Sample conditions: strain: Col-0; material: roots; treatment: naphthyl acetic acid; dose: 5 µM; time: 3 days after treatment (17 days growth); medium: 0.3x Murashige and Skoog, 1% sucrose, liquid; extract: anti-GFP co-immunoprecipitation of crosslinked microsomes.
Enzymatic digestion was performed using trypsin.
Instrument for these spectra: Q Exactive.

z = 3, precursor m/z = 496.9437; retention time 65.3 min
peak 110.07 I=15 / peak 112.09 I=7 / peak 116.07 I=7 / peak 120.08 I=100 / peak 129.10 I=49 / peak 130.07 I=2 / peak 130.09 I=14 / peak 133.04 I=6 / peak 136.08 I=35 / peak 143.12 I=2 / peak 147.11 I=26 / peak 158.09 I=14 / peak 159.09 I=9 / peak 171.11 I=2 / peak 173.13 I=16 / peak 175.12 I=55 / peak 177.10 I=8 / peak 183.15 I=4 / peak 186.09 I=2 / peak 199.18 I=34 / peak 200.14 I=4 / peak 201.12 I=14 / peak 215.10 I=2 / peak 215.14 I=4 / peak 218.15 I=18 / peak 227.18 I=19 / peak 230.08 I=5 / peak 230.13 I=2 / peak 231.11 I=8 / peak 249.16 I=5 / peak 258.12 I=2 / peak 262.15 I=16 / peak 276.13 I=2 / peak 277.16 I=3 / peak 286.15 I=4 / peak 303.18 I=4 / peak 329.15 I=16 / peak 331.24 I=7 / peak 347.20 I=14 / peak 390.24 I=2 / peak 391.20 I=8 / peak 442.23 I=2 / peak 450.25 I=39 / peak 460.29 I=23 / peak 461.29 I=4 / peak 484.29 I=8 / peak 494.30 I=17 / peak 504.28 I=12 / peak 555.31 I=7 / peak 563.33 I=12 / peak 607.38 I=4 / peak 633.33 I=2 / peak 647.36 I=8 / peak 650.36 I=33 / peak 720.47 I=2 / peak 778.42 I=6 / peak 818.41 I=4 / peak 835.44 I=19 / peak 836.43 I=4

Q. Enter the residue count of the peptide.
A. 13 residues.

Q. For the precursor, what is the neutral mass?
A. Computed: 1487.809 Da. Method: (m/z − 1.00728) × 3.

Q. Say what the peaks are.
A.
120.08,imm F
175.12,y1
450.25,y3
199.18,a2
650.36,y5
227.18,b2
835.44,y7
329.15,int(VDN)
173.13,int(SI-CO)
201.12,int(SI)
158.09,y1-NH3
563.33,y4
555.31,b5
112.09,imm R-NH3
778.42,y6
230.08,int(DN)
286.15,y2-NH3
818.41,y7-NH3
303.18,y2
442.23,int(IVDN)
186.09,int(GQ)
215.10,int(VD)
633.33,y5-NH3
276.13,int(FQ)

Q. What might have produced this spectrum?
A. IIVDNVGQSIFQR, probability 0.99

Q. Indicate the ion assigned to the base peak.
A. The m/z 120.08 peak is imm F, meaning the immonium ion of phenylalanine.